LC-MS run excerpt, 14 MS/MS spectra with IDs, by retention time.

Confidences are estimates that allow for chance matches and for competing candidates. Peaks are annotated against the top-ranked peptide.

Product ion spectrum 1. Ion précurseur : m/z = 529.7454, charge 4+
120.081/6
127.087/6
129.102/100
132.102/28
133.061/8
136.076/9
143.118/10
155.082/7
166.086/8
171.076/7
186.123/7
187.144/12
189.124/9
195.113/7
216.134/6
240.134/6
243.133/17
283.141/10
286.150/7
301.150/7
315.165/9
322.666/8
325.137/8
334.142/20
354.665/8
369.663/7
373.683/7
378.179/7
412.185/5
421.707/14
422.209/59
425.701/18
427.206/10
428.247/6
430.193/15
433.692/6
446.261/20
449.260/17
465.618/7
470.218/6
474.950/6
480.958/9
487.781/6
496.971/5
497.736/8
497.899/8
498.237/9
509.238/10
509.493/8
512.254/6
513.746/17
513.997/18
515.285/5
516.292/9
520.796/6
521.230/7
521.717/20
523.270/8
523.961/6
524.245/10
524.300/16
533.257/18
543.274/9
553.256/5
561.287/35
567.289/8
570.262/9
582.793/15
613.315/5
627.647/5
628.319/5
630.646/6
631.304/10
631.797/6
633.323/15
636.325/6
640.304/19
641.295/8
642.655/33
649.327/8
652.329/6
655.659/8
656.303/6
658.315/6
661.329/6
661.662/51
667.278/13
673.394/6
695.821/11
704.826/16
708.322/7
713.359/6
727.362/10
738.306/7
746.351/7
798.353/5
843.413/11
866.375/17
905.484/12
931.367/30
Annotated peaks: 132.102 y1; 243.133 y2-H2O; 286.150 b2; 301.150 internal-N(+0.98)GK; 315.165 internal-GKE; 322.666 y6-CH4SO++; 325.137 b5-H2O++; 334.142 b5++; 354.665 y6++; 369.663 b6++; 427.206 b11+++; 428.247 y4-H2O; 430.193 internal-N(+0.98)GKE; 433.692 b7++; 446.261 y4; 470.218 b12+++; 497.736 b8++; 498.237 b8++ 13C; 513.746 precursor-CH4SO++++; 513.997 precursor-CH4SO++++ 13C; 524.245 b9-H2O++; 533.257 b9++; 543.274 y5-H2O; 561.287 y5; 582.793 b10++; 631.304 b11-H2O++; 631.797 b11-NH3++; 640.304 b11++; 667.278 b5; 695.821 b12-H2O++; 704.826 b12++; 708.322 y6; 866.375 b7
Putative peptide: ERHEDAQKAVDEM(+15.99)N(+0.98)GKEL
Confidence: 90%
Elemental formula: C85H138N26O35S
Precursor error: -0.6 ppm
Order not shown by the fragments: E1-R2, H3-D5, G15-E17

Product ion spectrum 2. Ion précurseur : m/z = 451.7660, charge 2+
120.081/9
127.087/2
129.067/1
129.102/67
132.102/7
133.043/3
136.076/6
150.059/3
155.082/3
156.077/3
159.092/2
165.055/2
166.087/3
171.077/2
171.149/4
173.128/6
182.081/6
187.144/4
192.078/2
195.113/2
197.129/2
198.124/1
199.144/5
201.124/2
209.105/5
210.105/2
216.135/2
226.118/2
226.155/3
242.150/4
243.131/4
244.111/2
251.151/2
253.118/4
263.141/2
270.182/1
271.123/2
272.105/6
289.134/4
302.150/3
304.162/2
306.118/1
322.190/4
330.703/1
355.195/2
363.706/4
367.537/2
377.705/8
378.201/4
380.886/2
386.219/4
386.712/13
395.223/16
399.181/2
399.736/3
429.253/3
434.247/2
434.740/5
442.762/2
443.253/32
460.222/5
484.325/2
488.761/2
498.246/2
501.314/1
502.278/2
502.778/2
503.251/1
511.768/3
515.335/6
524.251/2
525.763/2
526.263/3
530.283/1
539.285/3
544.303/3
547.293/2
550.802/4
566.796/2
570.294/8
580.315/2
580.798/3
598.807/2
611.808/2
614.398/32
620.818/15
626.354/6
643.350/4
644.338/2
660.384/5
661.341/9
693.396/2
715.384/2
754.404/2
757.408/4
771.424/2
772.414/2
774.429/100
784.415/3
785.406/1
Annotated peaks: 132.102 y1; 133.043 imm(C(cam)); 242.150 y2-H2O; 243.131 y2-NH3; 271.123 b2-H2O; 272.105 b2-NH3; 289.134 b2; 322.190 b5++; 377.705 b6-NH3++; 386.219 b6++; 442.762 precursor-H2O++; 443.253 precursor-NH3++; 515.335 y4; 544.303 b4; 614.398 y5; 754.404 b6-NH3; 757.408 y6-NH3; 771.424 b6; 774.429 y6
Putative peptide: KC(+57.02)VRVQL
Confidence: 99%
Elemental formula: C38H71N13O10S
Precursor error: +0.8 ppm
Order not shown by the fragments: none

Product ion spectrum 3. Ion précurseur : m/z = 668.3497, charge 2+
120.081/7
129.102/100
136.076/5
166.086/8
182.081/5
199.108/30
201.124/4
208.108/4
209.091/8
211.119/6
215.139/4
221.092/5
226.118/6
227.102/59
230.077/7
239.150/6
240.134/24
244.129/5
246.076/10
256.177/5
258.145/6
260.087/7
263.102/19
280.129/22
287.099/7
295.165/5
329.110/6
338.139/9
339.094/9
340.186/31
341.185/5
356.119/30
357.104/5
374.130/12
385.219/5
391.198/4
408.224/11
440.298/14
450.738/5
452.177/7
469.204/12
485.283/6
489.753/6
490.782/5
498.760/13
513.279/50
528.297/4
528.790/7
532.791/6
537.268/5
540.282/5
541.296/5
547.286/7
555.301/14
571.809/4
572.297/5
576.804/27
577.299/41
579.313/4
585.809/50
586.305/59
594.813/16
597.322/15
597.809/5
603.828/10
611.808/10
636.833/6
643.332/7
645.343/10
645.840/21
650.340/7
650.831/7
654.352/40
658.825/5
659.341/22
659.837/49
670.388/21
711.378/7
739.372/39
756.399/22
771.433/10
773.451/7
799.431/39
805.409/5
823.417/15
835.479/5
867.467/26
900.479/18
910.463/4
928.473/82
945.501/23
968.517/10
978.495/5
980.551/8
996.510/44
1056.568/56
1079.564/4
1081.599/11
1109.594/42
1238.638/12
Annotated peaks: 120.081 imm(F); 166.086 y1; 211.119 b2-NH3; 263.102 y2-NH3; 280.129 y2; 391.198 y3-NH3; 408.224 y3; 440.298 b4; 528.790 b9++; 537.268 y4; 576.804 b10-H2O++; 577.299 b10-NH3++; 585.809 b10++; 659.341 precursor-H2O++; 659.837 precursor-NH3++; 670.388 b6; 771.433 a7; 799.431 b7; 900.479 a8; 910.463 b8-H2O; 928.473 b8; 1056.568 b9
Putative peptide: ARVITEEEKNF
Confidence: 99%
Elemental formula: C58H94N16O20
Precursor error: +1.4 ppm
Order not shown by the fragments: A1-I4, T5-E6

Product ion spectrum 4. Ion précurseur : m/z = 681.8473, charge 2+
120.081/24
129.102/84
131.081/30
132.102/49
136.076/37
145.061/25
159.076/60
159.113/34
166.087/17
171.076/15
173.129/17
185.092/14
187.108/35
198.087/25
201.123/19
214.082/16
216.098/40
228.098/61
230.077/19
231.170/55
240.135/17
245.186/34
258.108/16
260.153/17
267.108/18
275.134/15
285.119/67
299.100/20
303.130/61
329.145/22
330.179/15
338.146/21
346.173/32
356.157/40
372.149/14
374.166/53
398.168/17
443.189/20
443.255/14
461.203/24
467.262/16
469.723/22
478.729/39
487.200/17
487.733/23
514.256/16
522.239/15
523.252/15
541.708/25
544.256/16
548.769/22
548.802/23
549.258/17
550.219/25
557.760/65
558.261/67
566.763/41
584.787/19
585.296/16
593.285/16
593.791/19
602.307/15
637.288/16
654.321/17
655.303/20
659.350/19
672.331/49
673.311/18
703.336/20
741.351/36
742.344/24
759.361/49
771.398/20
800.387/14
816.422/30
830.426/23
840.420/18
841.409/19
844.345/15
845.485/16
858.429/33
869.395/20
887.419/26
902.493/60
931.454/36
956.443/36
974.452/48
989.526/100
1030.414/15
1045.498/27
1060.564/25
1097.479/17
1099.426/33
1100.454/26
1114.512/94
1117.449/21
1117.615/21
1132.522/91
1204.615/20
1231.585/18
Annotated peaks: 131.081 a2; 132.102 y1; 145.061 internal-SG; 159.076 b2; 159.113 internal-SV-CO; 187.108 internal-SV; 198.087 internal-SGA-H2O; 216.098 internal-SGA; 228.098 b3-H2O; 230.077 internal-DN; 231.170 y2; 275.134 a4; 285.119 b4-H2O; 303.130 b4; 330.179 internal-SGGK; 346.173 a5; 356.157 b5-H2O; 374.166 b5; 443.189 b6-H2O; 461.203 b6; 523.252 b12++; 557.760 b13-H2O++; 558.261 b13-H2O++ 13C; 566.763 b13++; 703.336 b9; 816.422 b10; 902.493 y9; 931.454 b11; 989.526 y10; 1045.498 b12; 1060.564 y11; 1114.512 b13-H2O; 1132.522 b13; 1204.615 y13; 1231.585 b14
Putative peptide: ASSGASGGKIDNSVL
Confidence: 99%
Elemental formula: C55H95N17O23
Precursor error: +1.0 ppm
Order not shown by the fragments: A1-S2, S3-G4, G7-K9

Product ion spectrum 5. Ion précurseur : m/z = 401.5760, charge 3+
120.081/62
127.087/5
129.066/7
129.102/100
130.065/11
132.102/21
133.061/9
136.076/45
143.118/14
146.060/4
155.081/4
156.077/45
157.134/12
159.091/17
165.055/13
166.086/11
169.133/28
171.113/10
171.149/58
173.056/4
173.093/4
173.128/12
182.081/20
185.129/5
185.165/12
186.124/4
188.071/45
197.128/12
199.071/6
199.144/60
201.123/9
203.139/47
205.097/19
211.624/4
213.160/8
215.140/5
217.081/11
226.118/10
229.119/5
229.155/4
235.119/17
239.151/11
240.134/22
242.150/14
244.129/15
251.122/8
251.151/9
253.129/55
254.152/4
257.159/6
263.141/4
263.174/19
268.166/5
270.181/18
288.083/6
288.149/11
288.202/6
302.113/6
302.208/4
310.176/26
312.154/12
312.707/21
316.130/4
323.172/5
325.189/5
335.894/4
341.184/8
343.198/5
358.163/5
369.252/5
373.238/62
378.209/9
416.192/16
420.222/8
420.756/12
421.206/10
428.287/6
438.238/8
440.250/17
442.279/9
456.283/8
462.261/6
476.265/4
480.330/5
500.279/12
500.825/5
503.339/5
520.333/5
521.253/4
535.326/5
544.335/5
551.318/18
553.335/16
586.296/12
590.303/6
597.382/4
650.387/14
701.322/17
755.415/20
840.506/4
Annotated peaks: 136.076 imm(Y); 169.133 a2; 182.081 y1; 197.128 b2; 211.624 b4-H2O++; 268.166 b5-H2O++; 310.176 y2; 312.154 b3; 420.222 y3-H2O; 421.206 y3-NH3; 438.238 y3; 440.250 b4; 535.326 b5-H2O; 544.335 y9-H2O++; 551.318 y4; 553.335 b5; 650.387 y5
Putative peptide: PVDKIVLQKY
Confidence: 99%
Elemental formula: C57H95N13O15
Precursor error: -0.7 ppm
Order not shown by the fragments: P1-V2

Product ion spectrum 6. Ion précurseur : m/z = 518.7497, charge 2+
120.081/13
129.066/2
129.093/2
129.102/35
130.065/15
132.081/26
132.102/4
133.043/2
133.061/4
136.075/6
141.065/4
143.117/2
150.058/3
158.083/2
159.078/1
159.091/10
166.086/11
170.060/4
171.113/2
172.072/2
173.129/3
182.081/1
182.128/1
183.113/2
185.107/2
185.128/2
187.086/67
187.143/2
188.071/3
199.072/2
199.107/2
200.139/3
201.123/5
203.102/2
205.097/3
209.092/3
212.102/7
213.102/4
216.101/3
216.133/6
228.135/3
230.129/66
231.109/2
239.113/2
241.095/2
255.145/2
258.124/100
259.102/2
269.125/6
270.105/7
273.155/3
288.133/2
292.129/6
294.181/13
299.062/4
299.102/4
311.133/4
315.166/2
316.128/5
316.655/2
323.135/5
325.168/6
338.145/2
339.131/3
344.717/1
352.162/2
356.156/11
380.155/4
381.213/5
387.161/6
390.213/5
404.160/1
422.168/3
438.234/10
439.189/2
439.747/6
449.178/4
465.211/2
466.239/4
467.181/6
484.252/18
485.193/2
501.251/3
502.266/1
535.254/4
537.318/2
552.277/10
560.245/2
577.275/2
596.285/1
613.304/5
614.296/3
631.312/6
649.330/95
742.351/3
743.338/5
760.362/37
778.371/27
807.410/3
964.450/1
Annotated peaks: 120.081 imm(F); 159.091 imm(W); 166.086 y1; 172.072 internal-NG; 212.102 internal-PN; 216.133 internal-SK; 230.129 a2; 241.095 internal-NGS-H2O; 255.145 internal-GSK-H2O; 258.124 b2; 259.102 internal-NGS; 269.125 internal-PNG; 273.155 internal-GSK; 288.133 internal-WE-CO; 294.181 y2; 316.128 internal-WE; 316.655 y6-NH3++; 325.168 y6++; 356.156 internal-PNGS; 381.213 y3; 387.161 b3; 438.234 y4; 484.252 internal-PNGSK; 535.254 y5-NH3; 552.277 y5; 649.330 y6; 760.362 y7-H2O; 778.371 y7; 964.450 y8
Putative peptide: AWEPNGSKF as its M+1 isotope
Confidence: 99%
Elemental formula: C48H66N12O14
Order not shown by the fragments: none

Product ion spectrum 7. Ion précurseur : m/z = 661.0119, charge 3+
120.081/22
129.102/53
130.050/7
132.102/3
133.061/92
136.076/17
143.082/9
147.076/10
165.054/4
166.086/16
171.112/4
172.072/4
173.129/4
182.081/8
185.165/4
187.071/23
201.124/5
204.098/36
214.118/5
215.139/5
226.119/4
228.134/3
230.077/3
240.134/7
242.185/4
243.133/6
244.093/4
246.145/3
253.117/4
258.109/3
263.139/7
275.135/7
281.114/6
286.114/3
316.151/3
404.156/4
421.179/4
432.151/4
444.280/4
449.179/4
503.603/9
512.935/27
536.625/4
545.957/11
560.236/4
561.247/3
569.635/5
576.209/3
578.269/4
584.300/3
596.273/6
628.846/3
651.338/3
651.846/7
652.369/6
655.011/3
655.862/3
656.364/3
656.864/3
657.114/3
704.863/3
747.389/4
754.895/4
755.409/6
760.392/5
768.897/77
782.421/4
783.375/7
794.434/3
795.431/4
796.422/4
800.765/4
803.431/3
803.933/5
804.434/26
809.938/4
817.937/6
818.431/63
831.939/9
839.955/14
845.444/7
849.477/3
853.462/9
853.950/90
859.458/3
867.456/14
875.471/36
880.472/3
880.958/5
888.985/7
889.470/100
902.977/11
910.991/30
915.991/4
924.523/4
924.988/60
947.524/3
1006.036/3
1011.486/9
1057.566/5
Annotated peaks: 133.061 y1; 143.082 internal-AA; 171.112 a2; 187.071 y2-NH3; 204.098 y2; 214.118 internal-AAA; 226.119 internal-PQ; 228.134 internal-QV; 258.109 y3-NH3; 275.135 y3; 584.300 b10++; 655.011 precursor-H2O+++; 704.863 b13++; 760.392 b14-NH3++; 768.897 b14++; 783.375 b7; 818.431 b15++; 845.444 b16-NH3++; 853.950 b16++; 880.472 b17-H2O++; 880.958 b17-NH3++; 889.470 b17++; 915.991 b18-H2O++; 924.988 b18++; 1011.486 b9
Putative peptide: TPQGQRDLDRIAGQVAAAN
Confidence: 99%
Elemental formula: C81H137N29O29
Precursor error: +0.1 ppm
Order not shown by the fragments: T1-D7, L8-D9, I11-G13

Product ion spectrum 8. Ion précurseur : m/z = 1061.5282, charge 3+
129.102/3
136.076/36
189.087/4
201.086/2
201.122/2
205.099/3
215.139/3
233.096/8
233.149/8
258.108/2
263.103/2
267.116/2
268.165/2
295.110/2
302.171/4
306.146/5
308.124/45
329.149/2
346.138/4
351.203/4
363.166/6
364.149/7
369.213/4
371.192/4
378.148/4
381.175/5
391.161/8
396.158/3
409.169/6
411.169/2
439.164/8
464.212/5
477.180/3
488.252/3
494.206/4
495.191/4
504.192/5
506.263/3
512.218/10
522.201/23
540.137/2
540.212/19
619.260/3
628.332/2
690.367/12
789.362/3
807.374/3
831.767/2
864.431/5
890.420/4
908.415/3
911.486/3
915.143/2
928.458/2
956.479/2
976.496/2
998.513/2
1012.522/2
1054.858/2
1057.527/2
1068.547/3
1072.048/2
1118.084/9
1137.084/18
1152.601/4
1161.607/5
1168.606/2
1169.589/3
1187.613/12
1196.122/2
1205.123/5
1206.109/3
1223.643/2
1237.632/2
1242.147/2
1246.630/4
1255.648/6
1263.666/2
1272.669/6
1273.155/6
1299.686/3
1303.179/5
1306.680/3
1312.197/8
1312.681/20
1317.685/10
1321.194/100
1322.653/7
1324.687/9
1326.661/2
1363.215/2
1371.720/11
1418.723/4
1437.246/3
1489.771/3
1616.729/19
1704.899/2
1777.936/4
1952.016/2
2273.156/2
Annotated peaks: 136.076 imm(Y); 189.087 internal-ST; 205.099 internal-MT-CO; 215.139 y2-H2O; 233.096 internal-MT; 233.149 y2; 267.116 internal-YM-CO; 268.165 internal-PGL; 295.110 internal-YM; 302.171 y3-H2O; 308.124 b3; 369.213 internal-TPGL; 371.192 internal-SPSV; 378.148 internal-YMT-H2O; 396.158 internal-YMT; 411.169 a4; 439.164 b4; 512.218 a5; 522.201 b5-H2O; 540.212 b5; 619.260 b6-H2O; 628.332 internal-PKLDSS; 690.367 y7; 789.362 b8-H2O; 807.374 b8; 864.431 y9; 890.420 b9-H2O; 908.415 b9; 1054.858 precursor-H2O+++; 1137.084 y23++; 1187.613 y24++; 1263.666 y26-H2O++; 1272.669 y26++; 1299.686 y13-H2O; 1312.197 y27-H2O++; 1312.681 y27-NH3++; 1317.685 y13; 1321.194 y27++; 1363.215 y28-NH3++; 1371.720 y28++; 1418.723 y14; 1437.246 y29++; 1489.771 y15; 1704.899 y17; 2273.156 y23
Putative peptide: SGYMTPGLTPANSQASKATPKLDSSPSVSSTL as its M+2 isotope
Confidence: 90%
Elemental formula: C135H222N36O50S
Order not shown by the fragments: S1-Y3, G7-L8, P10-A15, S16-K17, P20-D23, P26-S30, T31-L32

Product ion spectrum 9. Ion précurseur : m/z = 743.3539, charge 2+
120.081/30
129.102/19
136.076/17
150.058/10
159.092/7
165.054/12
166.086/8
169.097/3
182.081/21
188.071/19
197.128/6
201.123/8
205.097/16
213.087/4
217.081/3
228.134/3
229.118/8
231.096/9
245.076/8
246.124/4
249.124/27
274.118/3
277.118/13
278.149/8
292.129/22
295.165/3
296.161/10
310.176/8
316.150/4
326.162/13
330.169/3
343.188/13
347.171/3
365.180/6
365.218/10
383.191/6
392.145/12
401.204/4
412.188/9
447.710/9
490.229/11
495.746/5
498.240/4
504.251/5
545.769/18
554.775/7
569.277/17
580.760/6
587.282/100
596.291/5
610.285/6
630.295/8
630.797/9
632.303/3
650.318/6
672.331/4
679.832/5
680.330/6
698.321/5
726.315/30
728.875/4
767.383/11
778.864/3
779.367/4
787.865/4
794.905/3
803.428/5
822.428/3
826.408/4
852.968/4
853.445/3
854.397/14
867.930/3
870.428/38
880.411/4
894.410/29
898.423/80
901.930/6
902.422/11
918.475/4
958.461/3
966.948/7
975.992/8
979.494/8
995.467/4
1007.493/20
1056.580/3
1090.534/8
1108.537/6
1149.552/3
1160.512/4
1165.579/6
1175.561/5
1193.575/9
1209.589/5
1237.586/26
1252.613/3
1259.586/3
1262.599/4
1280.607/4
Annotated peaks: 159.092 imm(W); 205.097 y1; 274.118 y2-H2O; 278.149 internal-PPT-H2O; 292.129 y2; 296.161 internal-PPT; 326.162 b2-NH3; 343.188 b2; 383.191 internal-PPTS; 490.229 y4; 498.240 b8++; 569.277 b4; 587.282 y5; 767.383 b6; 870.428 a7; 880.411 b7-H2O; 898.423 b7; 995.467 b8; 1165.579 a10; 1175.561 b10-H2O; 1193.575 b10; 1252.613 a11; 1262.599 b11-H2O; 1280.607 b11
Putative peptide: WRPEPTMPPTSW as its M+1 isotope
Confidence: 99%
Elemental formula: C69H97N17O18S
Order not shown by the fragments: W1-R2, P3-E4, P5-T6, P9-T10

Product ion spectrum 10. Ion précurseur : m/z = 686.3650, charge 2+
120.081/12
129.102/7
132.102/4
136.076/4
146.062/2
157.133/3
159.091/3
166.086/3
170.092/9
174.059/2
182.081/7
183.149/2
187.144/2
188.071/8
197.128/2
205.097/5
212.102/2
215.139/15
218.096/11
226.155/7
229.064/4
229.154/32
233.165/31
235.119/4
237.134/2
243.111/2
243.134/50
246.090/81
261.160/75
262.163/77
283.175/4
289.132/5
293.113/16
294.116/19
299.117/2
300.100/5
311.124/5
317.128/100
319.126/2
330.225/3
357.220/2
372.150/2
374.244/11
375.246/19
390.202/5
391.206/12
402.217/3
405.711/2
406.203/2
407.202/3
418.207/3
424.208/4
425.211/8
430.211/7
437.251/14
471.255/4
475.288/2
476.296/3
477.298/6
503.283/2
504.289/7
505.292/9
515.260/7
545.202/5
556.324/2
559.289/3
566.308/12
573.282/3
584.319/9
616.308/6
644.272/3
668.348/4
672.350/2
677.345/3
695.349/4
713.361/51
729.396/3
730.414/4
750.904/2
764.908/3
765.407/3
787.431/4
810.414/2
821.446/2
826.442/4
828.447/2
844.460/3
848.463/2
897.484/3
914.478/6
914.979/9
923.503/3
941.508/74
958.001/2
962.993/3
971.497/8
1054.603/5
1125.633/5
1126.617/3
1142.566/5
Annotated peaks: 120.081 imm(F); 132.102 y1; 212.102 internal-PGG; 218.096 a2; 229.064 b2-NH3; 229.154 y2; 246.090 b2; 283.175 internal-GPK; 289.132 a3; 299.117 b3-H2O; 300.100 b3-NH3; 317.128 b3; 402.217 a4; 430.211 b4; 437.251 internal-PGGPK; 471.255 y9++; 584.319 internal-PGGPKF; 677.345 precursor-NH3++; 730.414 y6; 787.431 y7; 826.442 y8-H2O; 844.460 y8; 923.503 y9-H2O; 941.508 y9; 1125.633 y11; 1142.566 b11
Putative peptide: NMAIPGGPKFEPL as its M+1 isotope
Confidence: 99%
Elemental formula: C63H99N15O17S
Order not shown by the fragments: N1-M2, P8-E11

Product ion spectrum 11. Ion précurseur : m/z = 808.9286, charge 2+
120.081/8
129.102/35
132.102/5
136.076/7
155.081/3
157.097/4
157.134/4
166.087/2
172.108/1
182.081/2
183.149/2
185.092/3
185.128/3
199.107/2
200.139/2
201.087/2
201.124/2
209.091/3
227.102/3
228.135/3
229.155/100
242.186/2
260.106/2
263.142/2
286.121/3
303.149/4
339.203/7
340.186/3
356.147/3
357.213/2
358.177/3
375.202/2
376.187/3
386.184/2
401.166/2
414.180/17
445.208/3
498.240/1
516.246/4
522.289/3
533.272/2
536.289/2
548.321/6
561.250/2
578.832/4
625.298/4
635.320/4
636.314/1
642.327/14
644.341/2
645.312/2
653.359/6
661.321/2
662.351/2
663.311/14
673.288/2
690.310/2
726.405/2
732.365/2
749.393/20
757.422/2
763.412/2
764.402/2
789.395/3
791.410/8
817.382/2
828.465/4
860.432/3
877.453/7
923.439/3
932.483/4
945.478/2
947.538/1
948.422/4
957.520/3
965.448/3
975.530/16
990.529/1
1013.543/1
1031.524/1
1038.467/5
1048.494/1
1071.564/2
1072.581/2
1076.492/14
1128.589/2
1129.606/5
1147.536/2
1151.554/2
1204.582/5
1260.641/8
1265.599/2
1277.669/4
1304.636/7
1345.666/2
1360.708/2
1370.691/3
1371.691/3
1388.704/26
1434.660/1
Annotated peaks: 120.081 imm(F); 132.102 y1; 136.076 imm(Y); 155.081 internal-PG; 157.134 a2; 185.128 b2; 229.155 y2; 242.186 internal-LK; 260.106 internal-MQ; 286.121 internal-PGM; 339.203 y3-H2O; 340.186 y3-NH3; 357.213 y3; 358.177 internal-PPY; 414.180 internal-PGMQ; 445.208 internal-PPYS; 516.246 internal-PPYSA; 625.298 y6-NH3; 642.327 y6; 653.359 b6-NH3; 663.311 internal-PPYSAF; 757.422 b7; 764.402 y14-H2O++; 789.395 y7; 828.465 b8; 860.432 y8; 947.538 a9; 957.520 b9-H2O; 975.530 b9; 1072.581 b10; 1129.606 b11; 1260.641 b12; 1304.636 y12; 1360.708 a13; 1370.691 b13-H2O; 1371.691 b13-H2O 13C; 1388.704 b13
Putative peptide: ALKPPYSAFPGMQPL
Confidence: 99%
Elemental formula: C77H117N17O19S
Precursor error: -0.4 ppm
Order not shown by the fragments: A1-L2, P4-S7

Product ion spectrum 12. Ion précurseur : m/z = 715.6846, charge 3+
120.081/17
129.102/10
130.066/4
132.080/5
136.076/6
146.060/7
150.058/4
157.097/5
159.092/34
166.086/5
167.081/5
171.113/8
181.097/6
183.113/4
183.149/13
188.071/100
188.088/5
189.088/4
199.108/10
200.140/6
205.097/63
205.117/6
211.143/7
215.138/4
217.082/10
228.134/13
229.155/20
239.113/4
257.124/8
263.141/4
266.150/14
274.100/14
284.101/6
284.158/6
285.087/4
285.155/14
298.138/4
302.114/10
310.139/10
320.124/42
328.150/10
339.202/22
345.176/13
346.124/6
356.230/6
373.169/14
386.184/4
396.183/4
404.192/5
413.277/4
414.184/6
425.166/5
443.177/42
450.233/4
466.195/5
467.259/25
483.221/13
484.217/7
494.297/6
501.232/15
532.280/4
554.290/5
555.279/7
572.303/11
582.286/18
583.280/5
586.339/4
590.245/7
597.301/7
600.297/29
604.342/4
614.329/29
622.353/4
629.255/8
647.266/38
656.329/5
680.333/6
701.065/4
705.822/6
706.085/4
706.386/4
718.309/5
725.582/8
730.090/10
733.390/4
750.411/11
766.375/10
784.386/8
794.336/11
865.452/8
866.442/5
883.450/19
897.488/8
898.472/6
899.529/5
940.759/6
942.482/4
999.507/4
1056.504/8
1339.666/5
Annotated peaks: 120.081 imm(F); 159.092 imm(W); 189.088 a2; 205.097 y1; 217.082 b2; 266.150 internal-VPS-H2O; 274.100 b3; 284.158 internal-VPS; 285.155 internal-GVQ; 302.114 y2-H2O; 310.139 internal-PTE-H2O; 320.124 y2; 328.150 internal-PTE; 339.202 internal-PIQ; 345.176 a4; 346.124 internal-TED; 373.169 b4; 404.192 internal-QQF; 443.177 internal-PTED; 467.259 internal-PIQQ; 483.221 b5-H2O; 494.297 internal-PSVPI; 501.232 b5; 572.303 a6; 582.286 b6-H2O; 600.297 b6; 614.329 internal-PIQQF; 622.353 internal-PSVPIQ; 629.255 y5-H2O; 647.266 y5; 766.375 b8-H2O; 784.386 b8; 794.336 y6; 883.450 b9
Putative peptide: SEGVQVPSVPIQQFPTEDW as its M+2 isotope
Confidence: 99%
Elemental formula: C97H143N23O32
Order not shown by the fragments: S1-E2, P7-S8, P10-Q13, P15-E17

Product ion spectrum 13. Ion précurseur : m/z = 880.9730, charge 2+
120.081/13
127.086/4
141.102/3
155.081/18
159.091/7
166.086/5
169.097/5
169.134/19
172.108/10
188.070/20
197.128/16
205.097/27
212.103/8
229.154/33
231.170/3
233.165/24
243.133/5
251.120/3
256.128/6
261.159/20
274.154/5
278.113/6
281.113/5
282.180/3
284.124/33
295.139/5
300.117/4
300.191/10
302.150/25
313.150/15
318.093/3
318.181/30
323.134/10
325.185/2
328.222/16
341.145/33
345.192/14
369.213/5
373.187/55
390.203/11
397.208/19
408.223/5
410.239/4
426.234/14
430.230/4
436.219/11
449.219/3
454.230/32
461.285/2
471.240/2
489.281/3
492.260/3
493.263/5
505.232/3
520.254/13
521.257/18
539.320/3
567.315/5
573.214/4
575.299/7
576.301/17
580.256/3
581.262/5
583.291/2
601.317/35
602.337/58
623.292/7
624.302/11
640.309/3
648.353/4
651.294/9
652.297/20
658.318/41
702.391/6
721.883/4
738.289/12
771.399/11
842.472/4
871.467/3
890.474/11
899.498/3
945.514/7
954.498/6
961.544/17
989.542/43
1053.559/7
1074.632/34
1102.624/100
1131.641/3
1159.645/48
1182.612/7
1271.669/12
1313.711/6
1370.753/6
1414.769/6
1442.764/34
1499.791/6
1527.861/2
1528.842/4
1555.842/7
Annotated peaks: 120.081 imm(F); 159.091 imm(W); 205.097 y1; 212.103 internal-GPG; 233.165 a2; 261.159 b2; 284.124 internal-PGE; 318.181 y2; 325.185 internal-IGPG; 341.145 internal-GPGE; 390.203 b3; 397.208 internal-PGEL; 583.291 y5-H2O; 640.309 y6-H2O; 648.353 b13-H2O++; 658.318 y6; 702.391 b6; 721.883 b14++; 771.399 y7; 871.467 precursor-H2O++; 890.474 b8; 961.544 a9; 989.542 b9; 1074.632 a10; 1102.624 b10; 1159.645 b11; 1271.669 y12; 1313.711 b13; 1370.753 y13; 1414.769 a14; 1442.764 b14; 1499.791 y14; 1527.861 a15; 1555.842 b15
Putative peptide: FLEVGRSTVIGPGELW as its M+1 isotope
Confidence: 99%
Elemental formula: C82H126N20O23
Order not shown by the fragments: F1-L2, G5-R6, S7-T8, P12-G13

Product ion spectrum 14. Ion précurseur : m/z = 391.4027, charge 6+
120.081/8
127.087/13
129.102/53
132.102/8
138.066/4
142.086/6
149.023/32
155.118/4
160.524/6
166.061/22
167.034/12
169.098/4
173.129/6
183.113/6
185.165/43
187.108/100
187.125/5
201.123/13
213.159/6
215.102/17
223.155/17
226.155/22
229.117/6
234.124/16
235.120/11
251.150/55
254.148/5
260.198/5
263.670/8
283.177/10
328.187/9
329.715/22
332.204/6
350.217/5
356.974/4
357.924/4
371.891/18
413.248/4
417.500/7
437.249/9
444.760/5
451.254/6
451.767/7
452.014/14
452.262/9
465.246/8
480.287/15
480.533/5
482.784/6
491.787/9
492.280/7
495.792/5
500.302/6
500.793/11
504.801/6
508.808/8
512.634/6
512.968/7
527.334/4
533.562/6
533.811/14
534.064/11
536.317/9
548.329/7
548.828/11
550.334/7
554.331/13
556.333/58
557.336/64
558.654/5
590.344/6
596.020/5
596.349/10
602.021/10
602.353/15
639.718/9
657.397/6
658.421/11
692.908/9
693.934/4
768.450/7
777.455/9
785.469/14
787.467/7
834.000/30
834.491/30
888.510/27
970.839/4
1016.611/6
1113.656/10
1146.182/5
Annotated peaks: 132.102 y1; 185.165 a2; 213.159 b2; 260.198 y2; 283.177 internal-PGK; 328.187 b3; 329.715 y5++; 350.217 internal-VLH; 371.891 y9+++; 444.760 y7++; 465.246 internal-DVLH; 480.287 b9++; 500.302 y8-NH3++; 508.808 y8++; 527.334 y4-H2O; 548.329 y9-H2O++; 548.828 y9-NH3++; 554.331 internal-PGKATV; 556.333 y15+++; 557.336 y9++; 602.021 y16+++; 602.353 y16+++ 13C; 639.718 y17+++; 657.397 y11++; 658.421 y5; 692.908 y12++; 785.469 y14++; 787.467 y6; 834.000 y15++; 888.510 y7; 1016.611 y8; 1113.656 y9
Putative peptide: VIDVLHPGKATVPKTEIREKL
Confidence: 99%
Elemental formula: C106H183N29O30
Precursor error: +1.7 ppm
Order not shown by the fragments: V1-I2, G8-K9, T11-V12, I17-E19

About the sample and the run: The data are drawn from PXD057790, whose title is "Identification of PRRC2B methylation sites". The sample under study is from Homo sapiens. Sample conditions: strain: HEK 293T; extract: chymotrypsin digest. The proteins had been digested by chymotrypsin. The fragmentation method was HCD, and the measurements were made on Q Exactive.